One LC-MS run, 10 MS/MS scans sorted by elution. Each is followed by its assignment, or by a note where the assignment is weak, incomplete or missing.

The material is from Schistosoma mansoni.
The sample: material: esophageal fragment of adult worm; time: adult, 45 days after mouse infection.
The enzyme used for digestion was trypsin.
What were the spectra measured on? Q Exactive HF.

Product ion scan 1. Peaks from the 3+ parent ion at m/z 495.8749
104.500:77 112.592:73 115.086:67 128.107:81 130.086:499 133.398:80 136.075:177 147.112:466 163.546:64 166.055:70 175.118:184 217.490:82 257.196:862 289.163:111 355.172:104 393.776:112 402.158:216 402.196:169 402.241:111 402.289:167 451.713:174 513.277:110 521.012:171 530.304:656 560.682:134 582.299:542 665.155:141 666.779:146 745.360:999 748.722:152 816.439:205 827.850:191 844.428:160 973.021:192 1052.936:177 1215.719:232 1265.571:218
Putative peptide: unassigned

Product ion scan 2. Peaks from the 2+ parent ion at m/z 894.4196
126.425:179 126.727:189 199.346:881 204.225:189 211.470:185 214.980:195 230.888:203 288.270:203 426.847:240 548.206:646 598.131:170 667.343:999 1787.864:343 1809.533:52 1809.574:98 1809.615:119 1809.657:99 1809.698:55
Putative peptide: no confident match

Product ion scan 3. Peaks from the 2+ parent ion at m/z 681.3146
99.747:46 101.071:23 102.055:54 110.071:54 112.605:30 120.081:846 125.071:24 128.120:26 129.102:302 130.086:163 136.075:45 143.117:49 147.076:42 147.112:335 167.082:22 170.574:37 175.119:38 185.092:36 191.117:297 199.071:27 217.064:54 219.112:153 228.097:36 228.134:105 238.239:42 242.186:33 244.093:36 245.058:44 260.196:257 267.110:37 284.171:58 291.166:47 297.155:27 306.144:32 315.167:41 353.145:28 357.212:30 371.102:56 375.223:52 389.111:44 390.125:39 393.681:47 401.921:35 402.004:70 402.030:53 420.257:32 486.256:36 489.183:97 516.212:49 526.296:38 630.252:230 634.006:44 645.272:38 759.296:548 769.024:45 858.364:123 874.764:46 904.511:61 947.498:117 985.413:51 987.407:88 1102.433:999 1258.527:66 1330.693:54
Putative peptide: no confident match

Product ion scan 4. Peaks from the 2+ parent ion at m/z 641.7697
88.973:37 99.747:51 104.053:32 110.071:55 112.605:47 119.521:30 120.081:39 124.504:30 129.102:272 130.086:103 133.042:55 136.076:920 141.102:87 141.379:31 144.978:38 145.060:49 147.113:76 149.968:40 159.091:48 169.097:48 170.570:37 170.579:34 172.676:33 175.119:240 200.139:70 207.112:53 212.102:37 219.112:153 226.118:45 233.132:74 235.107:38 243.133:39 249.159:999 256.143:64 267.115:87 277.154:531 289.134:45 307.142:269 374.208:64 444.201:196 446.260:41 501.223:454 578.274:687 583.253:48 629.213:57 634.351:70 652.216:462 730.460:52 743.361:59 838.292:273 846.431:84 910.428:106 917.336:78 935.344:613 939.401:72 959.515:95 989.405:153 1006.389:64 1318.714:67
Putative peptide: unassigned

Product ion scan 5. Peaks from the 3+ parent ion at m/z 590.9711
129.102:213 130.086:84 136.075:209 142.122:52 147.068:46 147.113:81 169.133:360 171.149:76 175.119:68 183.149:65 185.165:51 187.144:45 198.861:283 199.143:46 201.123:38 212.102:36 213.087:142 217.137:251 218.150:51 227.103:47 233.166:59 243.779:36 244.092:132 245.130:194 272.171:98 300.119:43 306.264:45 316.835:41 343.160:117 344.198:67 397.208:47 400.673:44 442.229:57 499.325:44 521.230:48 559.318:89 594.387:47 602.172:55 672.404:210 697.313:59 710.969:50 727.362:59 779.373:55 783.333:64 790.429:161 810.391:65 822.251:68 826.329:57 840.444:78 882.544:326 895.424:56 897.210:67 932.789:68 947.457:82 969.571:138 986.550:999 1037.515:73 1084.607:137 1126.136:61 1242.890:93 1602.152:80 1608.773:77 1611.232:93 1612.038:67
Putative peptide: LTGDINPIHLDSNYAK (confidence 0.90)
Assigned peaks:
- 147.113: y1+
- 218.150: y2+
- 697.313: y6+
- 810.391: y7+
- 947.457: y8+
- 129.102: y1-H2O+
- 130.086: y1-NH3+
- 201.123: y2-NH3+
- 187.144: a2+
- 136.075: imm(Y)

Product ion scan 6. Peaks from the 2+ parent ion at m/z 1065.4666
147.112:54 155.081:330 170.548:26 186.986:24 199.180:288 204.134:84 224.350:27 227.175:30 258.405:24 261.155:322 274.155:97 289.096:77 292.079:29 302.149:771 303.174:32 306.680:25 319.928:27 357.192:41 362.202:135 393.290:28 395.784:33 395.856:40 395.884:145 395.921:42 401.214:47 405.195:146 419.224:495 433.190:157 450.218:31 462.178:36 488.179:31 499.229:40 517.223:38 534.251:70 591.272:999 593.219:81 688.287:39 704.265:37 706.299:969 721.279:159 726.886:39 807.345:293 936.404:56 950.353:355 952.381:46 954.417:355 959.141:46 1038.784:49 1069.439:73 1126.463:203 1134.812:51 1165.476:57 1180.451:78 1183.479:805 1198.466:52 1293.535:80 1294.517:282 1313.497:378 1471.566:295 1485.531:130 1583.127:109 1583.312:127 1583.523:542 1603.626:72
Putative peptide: unassigned

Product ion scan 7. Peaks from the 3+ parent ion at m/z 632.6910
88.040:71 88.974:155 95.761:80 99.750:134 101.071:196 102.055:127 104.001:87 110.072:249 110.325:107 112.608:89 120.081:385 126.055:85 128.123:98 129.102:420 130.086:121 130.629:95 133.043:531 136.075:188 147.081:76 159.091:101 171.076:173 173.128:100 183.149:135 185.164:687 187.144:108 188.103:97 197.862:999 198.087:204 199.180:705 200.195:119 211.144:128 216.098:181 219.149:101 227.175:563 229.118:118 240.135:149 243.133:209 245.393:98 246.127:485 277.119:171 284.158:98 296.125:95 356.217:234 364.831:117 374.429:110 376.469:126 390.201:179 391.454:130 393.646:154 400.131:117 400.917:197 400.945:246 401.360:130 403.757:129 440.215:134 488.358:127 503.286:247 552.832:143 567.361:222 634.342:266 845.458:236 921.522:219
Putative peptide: no peptide assigned

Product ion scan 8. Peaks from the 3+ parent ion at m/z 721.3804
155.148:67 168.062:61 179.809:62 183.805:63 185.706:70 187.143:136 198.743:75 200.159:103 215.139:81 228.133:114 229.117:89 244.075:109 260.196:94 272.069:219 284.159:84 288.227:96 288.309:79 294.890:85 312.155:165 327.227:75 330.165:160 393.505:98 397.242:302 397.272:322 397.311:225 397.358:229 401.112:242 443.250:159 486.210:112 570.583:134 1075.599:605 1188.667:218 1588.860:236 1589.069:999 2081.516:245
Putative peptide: DITIMDIENQINSLSSKLK (confidence 0.85)
Assigned peaks:
- 260.196: y2+
- 1588.860: y14+
- 229.117: b2+
- 330.165: b3+
- 443.250: b4+
- 312.155: b3-H2O+

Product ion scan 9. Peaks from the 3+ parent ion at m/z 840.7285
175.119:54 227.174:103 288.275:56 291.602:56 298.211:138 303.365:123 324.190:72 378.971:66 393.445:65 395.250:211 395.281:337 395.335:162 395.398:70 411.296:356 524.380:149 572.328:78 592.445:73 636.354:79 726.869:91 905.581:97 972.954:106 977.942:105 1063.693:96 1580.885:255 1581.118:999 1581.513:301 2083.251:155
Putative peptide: unidentified

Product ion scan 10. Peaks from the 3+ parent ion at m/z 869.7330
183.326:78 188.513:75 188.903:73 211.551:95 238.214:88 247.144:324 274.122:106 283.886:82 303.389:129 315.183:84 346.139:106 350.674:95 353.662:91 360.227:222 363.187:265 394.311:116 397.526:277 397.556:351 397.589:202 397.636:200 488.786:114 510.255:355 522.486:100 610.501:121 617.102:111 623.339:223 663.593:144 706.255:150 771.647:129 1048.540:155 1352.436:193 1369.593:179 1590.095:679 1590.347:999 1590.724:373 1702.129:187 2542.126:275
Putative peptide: unknown